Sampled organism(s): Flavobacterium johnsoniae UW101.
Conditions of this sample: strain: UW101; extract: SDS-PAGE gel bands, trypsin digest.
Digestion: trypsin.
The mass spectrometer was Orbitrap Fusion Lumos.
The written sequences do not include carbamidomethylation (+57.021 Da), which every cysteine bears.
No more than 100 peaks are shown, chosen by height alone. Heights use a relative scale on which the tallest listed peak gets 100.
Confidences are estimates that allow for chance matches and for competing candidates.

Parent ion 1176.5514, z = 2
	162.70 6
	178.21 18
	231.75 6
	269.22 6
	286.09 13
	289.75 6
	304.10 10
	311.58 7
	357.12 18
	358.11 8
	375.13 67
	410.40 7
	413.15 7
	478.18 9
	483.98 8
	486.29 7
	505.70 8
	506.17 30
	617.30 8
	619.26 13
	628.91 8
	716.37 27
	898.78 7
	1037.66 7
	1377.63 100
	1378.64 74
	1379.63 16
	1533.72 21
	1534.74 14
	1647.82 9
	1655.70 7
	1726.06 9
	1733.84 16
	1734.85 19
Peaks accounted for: 286.09 is b(2)-H2O | 304.10 is b(2) | 357.12 is b(3)-H2O | 358.11 is b(3)-NH3 | 375.13 is b(3) | 478.18 is a(4) | 506.17 is b(4) | 617.30 is y(5) | 619.26 is b(5) | 716.37 is y(6) | 1377.63 is y(12) | 1378.64 is y(12) iso1 | 1379.63 is y(12) iso2 | 1533.72 is y(14) | 1534.74 is y(14) iso1 | 1733.84 is y(16) | 1734.85 is y(16) iso1
Shortlist: {"[Acetyl]-M[Oxidation]NAMISLGVPYSAQDVENAQR": 0.40, "something else": 0.60}